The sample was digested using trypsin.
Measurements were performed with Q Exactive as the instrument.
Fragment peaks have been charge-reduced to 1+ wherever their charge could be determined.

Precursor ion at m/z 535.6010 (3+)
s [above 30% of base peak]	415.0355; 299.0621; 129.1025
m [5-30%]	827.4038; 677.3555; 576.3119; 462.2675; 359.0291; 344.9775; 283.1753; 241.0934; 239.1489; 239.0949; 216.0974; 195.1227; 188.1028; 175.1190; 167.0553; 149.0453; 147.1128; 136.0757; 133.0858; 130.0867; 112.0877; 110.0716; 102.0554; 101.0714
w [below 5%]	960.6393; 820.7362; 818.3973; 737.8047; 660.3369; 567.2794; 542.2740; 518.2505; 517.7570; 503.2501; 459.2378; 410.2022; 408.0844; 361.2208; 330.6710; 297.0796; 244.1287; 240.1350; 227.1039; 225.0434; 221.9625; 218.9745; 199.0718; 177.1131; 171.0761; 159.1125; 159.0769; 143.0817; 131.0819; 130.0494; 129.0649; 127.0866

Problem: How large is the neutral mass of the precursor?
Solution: Evaluating 3 × (m/z − 1.00728) gives 1603.781 Da.

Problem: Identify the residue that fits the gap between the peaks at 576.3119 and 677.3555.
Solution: Measured gap 101.0436 versus residue mass 101.0477: a match to threonine (T).

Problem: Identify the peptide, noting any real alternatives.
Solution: NTEKPEASATNTSVR
Certainty: 0.99

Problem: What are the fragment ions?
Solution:
ion	m/z
y4	462.2675
y5	576.3119
y6	677.3555
y1	175.1190
imm E	102.0554
b2	216.0974
a2	188.1028
imm R-NH3	112.0877
y6-NH3^2	330.6710
y10^2	518.2505
y6-NH3	660.3369
b2-NH3	199.0718
y3	361.2208
y8-NH3	818.3973

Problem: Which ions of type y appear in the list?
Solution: y1, y3, y4, y5, y6 and y10.

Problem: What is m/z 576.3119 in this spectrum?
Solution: The peak at m/z 576.3119 is y5: the last 5 residues (NTSVR), charge 1+.

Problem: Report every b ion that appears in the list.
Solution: b2.